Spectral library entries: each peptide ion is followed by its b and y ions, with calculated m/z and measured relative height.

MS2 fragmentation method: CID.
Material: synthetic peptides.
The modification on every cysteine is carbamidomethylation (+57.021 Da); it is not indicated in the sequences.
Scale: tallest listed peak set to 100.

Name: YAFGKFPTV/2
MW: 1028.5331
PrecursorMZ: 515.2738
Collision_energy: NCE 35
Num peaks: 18
219.134 2 y_2
235.108 49 b_2
316.187 9 y_3
382.176 13 b_3
398.224 27 y_7++
406.211 3 b_7++
433.742 3 y_8++
439.198 2 b_4
456.734 16 b_8++
463.255 6 y_4
567.293 5 b_5
591.350 3 y_5
648.372 32 y_6
714.361 10 b_6
795.440 100 y_7
811.414 1 b_7
866.477 4 y_8
912.461 9 b_8

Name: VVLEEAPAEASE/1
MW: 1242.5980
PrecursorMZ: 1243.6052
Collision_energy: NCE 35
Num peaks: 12
435.172 2 y_4
603.262 100 y_6
641.350 21 b_6
674.299 24 y_7
738.403 7 b_7
803.342 8 y_8
809.440 21 b_8
932.384 8 y_9
938.483 78 b_9
1009.520 98 b_10
1045.468 20 y_10
1096.552 50 b_11

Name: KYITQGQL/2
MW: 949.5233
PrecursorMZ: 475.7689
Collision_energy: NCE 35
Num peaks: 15
260.160 4 y_2
292.166 7 b_2
317.182 20 y_3
317.682 2 b_5++
346.192 2 b_6++
405.250 100 b_3
410.222 37 b_7++
445.241 22 y_4
506.297 27 b_4
546.288 88 y_5
634.356 40 b_5
659.372 8 y_6
691.377 10 b_6
819.436 64 b_7
822.436 3 y_7

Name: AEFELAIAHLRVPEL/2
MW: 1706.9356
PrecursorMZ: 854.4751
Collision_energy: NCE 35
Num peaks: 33
348.155 5 b_3
358.197 26 y_3
432.259 2 y_7++
457.266 10 y_4
477.198 7 b_4
524.319 1 y_9++
548.295 3 b_10++
559.838 4 y_10++
590.282 8 b_5
613.367 48 y_5
616.380 14 y_11++
626.346 24 b_11++
661.319 28 b_6
675.880 23 b_12++
680.901 4 y_12++
724.406 6 b_13++
726.451 40 y_6
754.435 28 y_13++
774.403 16 b_7
788.928 43 b_14++
818.956 3 y_14++
845.440 10 b_8
863.510 64 y_7
934.547 100 y_8
982.499 24 b_9
1047.631 48 y_9
1095.583 33 b_10
1118.668 43 y_10
1231.752 11 y_11
1251.684 26 b_11
1350.753 71 b_12
1360.795 2 y_12
1507.863 1 y_13

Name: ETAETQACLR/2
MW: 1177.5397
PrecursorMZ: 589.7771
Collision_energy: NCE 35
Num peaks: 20
175.119 6 y_1
231.098 4 b_2
288.203 20 y_2
302.135 6 b_3
374.692 5 y_6++
431.177 9 b_4
439.213 5 y_7++
448.234 60 y_3
474.732 15 y_8++
519.271 91 y_4
525.256 4 y_9++
532.225 5 b_5
647.329 56 y_5
660.284 7 b_6
731.321 12 b_7
748.377 100 y_6
877.420 20 y_7
891.351 4 b_8
948.457 21 y_8
1004.435 6 b_9

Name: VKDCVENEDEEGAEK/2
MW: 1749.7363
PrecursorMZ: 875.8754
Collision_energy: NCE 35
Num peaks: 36
276.155 11 y_2
343.198 14 b_3
347.193 9 y_3
389.167 5 y_7++
404.214 25 y_4
423.195 2 b_7++
487.716 7 b_8++
503.228 11 b_4
533.257 32 y_5
545.229 6 b_9++
575.231 2 y_10++
602.297 11 b_5
624.765 7 y_11++
662.299 73 y_6
702.783 5 b_12++
704.780 3 y_12++
731.339 38 b_6
738.301 5 b_13++
762.294 8 y_13++
777.326 42 y_7
802.823 10 b_14++
826.341 99 y_14++
845.382 34 b_7
906.369 27 y_8
974.425 16 b_8
1020.412 92 y_9
1089.452 48 b_9
1149.454 100 y_10
1218.494 25 b_10
1248.523 48 y_11
1347.537 34 b_11
1404.558 10 b_12
1408.553 36 y_12
1475.595 42 b_13
1523.580 96 y_13
1604.638 40 b_14

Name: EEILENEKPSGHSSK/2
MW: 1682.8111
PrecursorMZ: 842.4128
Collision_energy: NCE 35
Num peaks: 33
259.092 5 b_2
321.177 9 y_3
372.177 11 b_3
458.236 4 y_4
485.261 4 b_4
493.245 1 b_8++
515.257 4 y_5
535.765 3 y_10++
600.286 5 y_11++
602.289 5 y_6
613.799 2 b_11++
614.303 8 b_5
656.828 24 y_12++
682.328 11 b_12++
699.342 100 y_7
713.370 39 y_13++
725.844 6 b_13++
728.346 7 b_6
769.360 12 b_14++
777.892 20 y_14++
827.437 35 y_8
857.389 9 b_7
956.480 13 y_9
985.484 5 b_8
1070.522 40 y_10
1082.536 2 b_9
1169.568 2 b_10
1199.565 26 y_11
1226.590 2 b_11
1312.649 10 y_12
1363.649 8 b_12
1450.681 3 b_13
1537.713 2 b_14

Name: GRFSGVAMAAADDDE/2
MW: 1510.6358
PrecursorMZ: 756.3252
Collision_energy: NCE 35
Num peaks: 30
263.087 7 y_2
361.198 1 b_3
378.114 6 y_3
439.221 3 b_9++
448.230 4 b_4
474.740 9 b_10++
493.141 20 y_4
505.252 2 b_5
510.258 5 b_11++
564.178 39 y_5
567.772 5 b_12++
604.320 47 b_6
625.285 10 b_13++
635.216 60 y_6
675.357 40 b_7
682.799 56 b_14++
706.253 53 y_7
806.398 72 b_8
837.293 23 y_8
877.435 95 b_9
908.330 32 y_9
948.472 100 b_10
1007.399 3 y_10
1019.509 55 b_11
1064.420 6 y_11
1134.536 18 b_12
1151.452 2 y_12
1249.563 9 b_13
1298.521 4 y_13
1364.590 2 b_14

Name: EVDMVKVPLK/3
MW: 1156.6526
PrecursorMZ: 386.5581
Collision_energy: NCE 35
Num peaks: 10
147.113 1 y_1
179.128 12 y_3++
228.663 7 y_4++
229.118 3 b_2
292.710 21 y_5++
342.244 35 y_6++
357.250 100 y_3
407.765 25 y_7++
456.318 9 y_4
465.278 41 y_8++